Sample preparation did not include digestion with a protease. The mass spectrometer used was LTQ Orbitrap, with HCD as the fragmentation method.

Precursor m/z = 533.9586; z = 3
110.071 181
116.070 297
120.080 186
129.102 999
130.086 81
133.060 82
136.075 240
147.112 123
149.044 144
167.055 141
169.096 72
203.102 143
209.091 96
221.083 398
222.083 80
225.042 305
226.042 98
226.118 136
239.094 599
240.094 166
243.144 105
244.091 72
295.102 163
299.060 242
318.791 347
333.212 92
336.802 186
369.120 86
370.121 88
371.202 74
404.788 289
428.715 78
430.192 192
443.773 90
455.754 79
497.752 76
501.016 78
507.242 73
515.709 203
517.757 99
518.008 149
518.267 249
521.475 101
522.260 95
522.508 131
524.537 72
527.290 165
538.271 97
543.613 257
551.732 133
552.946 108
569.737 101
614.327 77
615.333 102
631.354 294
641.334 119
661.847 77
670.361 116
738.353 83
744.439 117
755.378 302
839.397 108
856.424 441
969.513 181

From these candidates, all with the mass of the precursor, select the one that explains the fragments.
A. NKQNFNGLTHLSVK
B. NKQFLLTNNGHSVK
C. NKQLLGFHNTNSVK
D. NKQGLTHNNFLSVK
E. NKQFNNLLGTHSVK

B, sequence NKQFLLTNNGHSVK.

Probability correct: 99%
Fragment matches: y1-H2O = 129.102; y8 = 856.424; y7 = 755.378; b5 = 631.354; b4 = 518.267; immonium F = 120.080; y9 = 969.513; immonium H = 110.071; y5 = 527.290; b2-NH3 = 226.118; y1 = 147.112; y6 = 641.334; b6 = 744.439; y12-H2O^2 = 670.361; y8-NH3 = 839.397; b2 = 243.144; y11^2 = 615.333; y3 = 333.212; y7-NH3 = 738.353; y1-NH3 = 130.086; y8^2 = 428.715; b5-NH3 = 614.327; b3 = 371.202